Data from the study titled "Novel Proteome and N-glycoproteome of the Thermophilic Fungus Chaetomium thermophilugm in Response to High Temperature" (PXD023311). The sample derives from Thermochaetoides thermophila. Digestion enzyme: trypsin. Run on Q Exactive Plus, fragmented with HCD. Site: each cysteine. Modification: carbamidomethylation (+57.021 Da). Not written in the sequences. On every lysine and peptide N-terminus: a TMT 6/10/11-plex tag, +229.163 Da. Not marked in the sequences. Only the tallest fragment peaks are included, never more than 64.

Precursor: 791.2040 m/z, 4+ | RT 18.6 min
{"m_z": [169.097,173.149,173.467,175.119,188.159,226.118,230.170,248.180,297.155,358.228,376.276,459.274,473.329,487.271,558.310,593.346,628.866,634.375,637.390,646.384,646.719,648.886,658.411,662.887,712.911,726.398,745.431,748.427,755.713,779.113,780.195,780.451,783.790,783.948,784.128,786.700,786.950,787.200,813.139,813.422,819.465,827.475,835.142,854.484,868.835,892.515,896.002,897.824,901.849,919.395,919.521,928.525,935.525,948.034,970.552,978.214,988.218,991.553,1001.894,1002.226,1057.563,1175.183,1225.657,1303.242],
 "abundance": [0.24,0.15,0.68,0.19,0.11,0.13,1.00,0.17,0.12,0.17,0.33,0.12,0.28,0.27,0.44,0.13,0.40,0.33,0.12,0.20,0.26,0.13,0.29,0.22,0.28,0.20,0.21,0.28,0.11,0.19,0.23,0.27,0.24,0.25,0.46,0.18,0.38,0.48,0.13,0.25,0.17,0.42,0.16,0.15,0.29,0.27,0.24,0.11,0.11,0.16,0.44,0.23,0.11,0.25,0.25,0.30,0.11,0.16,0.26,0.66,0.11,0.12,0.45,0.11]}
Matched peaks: none made
Suggested sequence: no reliable match
Measured neutral mass: 3160.787 Da